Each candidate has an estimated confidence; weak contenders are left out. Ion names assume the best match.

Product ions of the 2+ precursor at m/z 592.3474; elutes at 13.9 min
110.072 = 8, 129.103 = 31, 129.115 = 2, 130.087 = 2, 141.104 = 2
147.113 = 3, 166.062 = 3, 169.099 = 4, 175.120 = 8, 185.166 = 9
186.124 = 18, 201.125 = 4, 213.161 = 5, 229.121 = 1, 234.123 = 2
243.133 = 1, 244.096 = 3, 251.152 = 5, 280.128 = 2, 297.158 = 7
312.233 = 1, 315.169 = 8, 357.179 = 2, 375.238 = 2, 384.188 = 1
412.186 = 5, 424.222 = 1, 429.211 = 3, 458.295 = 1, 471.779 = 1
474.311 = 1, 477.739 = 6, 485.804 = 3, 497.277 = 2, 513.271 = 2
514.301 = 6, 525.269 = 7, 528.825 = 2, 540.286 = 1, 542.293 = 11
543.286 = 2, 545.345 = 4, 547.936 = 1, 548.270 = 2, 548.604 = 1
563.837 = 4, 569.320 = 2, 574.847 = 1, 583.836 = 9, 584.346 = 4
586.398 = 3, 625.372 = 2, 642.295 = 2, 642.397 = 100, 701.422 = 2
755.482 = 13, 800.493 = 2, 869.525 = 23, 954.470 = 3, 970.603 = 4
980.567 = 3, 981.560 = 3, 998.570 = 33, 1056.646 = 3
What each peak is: 129.115 imm. R, 169.099 b2-NH3, 175.120 y1, 186.124 b2, 201.125 internal-VT, 244.096 internal-EN, 297.158 b3-H2O, 315.169 b3, 357.179 internal-ENL, 375.238 y3, 412.186 b4-NH3, 429.211 b4, 474.311 y4, 514.301 a5, 525.269 b5-NH3, 542.293 b5, 545.345 y5, 563.837 y10++, 583.836 parent-NH3++, 625.372 y6-NH3, 642.397 y6, 755.482 y7, 869.525 y8, 980.567 y9-H2O, 998.570 y9
Sequences that fit:
1) GKENLPAVTVR	firm, 99%
Mods: none; Share of listed intensity explained: 68%; Backbone bonds with an ion: 9 of 10; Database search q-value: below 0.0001; Residues whose order the peaks leave open: T9-V10
Probably mixed in: VIVAVDKPITK, charge 2, m/z 591.88; its peaks: 147.113 y1, 213.161 b2, 586.398 y5, 701.422 y6, 800.493 y7, 970.603 y9

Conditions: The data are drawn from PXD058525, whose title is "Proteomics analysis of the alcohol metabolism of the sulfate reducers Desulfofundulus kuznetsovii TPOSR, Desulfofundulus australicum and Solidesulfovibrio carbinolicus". Conditions of this sample: material: cells; genotype: wild type; treatment: electron donor: ethanol; dose: 20 mM; medium: sulfate basal medium with cobalt and vitamin B12; time: mid-exponential phase. Protein digestion was performed with trypsin. Instrument: Orbitrap Exploris 480, HCD.